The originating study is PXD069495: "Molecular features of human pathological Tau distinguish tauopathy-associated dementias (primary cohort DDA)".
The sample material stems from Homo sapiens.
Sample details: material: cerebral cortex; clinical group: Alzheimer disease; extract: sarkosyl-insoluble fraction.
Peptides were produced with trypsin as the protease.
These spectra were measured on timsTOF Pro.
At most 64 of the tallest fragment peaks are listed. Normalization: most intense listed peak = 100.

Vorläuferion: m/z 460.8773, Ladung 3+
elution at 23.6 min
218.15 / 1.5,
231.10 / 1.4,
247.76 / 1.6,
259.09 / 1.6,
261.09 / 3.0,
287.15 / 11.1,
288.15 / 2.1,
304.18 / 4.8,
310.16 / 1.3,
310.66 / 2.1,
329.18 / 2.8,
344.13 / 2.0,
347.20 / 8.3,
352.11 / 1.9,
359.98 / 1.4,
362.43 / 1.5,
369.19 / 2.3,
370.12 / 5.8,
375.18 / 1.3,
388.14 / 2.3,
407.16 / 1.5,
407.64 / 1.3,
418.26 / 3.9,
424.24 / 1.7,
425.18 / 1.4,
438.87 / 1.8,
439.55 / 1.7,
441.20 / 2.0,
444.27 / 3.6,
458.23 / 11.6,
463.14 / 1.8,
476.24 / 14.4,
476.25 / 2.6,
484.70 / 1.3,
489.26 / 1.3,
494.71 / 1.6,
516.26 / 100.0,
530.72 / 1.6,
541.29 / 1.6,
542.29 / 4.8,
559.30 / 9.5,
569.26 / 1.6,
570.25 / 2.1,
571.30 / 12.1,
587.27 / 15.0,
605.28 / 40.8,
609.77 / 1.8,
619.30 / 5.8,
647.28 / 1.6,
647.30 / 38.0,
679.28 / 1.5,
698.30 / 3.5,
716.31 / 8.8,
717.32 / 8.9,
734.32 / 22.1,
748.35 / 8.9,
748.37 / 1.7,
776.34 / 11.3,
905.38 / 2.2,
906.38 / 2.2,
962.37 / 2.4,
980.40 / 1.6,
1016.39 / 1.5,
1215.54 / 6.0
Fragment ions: y2 +AK 218.15 | y3 +E 347.20 | y4 +E 476.24 | y5 +E 605.28 | y6 +E 734.32 | y8 +DM 980.40 | b2 +FR 304.18 | b4 +PD 516.26 | b5 +M 647.30 | b6 +E 776.34 | b7 +E 905.38 | y3-H2O 329.18 | y4-H2O 458.23 | y5-H2O 587.27 | y6-H2O 716.31 | y8-H2O 962.37 | y10-H2O 1215.54 | b2-NH3 287.15 | a5 619.30 | a6 748.35 | internal EE 259.09 | internal ME 261.09 | internal PDM 344.13 | internal RPD 369.19 | internal EEE-H2O 370.12 | internal EEE 388.14 | b7 M+1 906.38
Best match: FRPDMEEEEAK (confidence 99%)
Mods: none; Precursor mass error: +5.3 ppm; Intensity explained: 78%; Backbone bonds with an ion: 8 of 10; Protein: Proteasome subunit beta type-7 (PSMB7, Q99436); Location: 185-195; Organism: Homo sapiens; Observed mass: 1379.610 Da